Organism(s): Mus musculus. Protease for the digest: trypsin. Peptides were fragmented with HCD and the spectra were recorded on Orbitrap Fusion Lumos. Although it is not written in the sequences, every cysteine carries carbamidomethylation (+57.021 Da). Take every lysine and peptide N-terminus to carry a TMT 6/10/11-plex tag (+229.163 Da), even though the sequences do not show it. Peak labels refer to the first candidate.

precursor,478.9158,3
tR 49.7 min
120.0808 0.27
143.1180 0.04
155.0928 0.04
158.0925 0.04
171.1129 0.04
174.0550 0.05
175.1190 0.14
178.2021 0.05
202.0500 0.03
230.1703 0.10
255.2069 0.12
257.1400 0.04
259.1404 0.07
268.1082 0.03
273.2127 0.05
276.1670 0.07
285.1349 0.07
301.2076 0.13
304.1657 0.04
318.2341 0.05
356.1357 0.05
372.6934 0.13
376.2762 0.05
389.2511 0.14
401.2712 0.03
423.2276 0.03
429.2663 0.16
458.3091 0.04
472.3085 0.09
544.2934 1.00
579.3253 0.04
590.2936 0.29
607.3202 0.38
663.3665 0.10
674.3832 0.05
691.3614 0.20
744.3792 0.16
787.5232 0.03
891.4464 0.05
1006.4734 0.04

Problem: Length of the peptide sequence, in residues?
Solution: Residues: 9.

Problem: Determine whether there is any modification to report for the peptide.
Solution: Yes; dioxidation on W6.

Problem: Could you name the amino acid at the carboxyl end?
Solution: That is arginine (R).

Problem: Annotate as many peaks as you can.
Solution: 120.0808 = imm(F); 158.0925 = y1-NH3; 175.1190 = y1; 230.1703 = intact tag; 257.1400 = internal-FH-CO; 259.1404 = y2-NH3; 273.2127 = a1; 276.1670 = y2; 285.1349 = internal-FH; 301.2076 = b1; 304.1657 = y4++; 356.1357 = internal-HW[+31.9898]; 372.6934 = y5++; 389.2511 = y3; 401.2712 = a2; 429.2663 = b2; 544.2934 = b3; 590.2936 = y4-NH3; 607.3202 = y4; 663.3665 = a4; 691.3614 = b4; 744.3792 = y5; 891.4464 = y6; 1006.4734 = y7

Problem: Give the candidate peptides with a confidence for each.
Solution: AQDFHW[+31.9898]LTR
Confidence in the match: strong

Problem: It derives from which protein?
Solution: 2-hydroxyacyl-CoA lyase 1 (Hacl1, Q9QXE0), residues 570 to 578.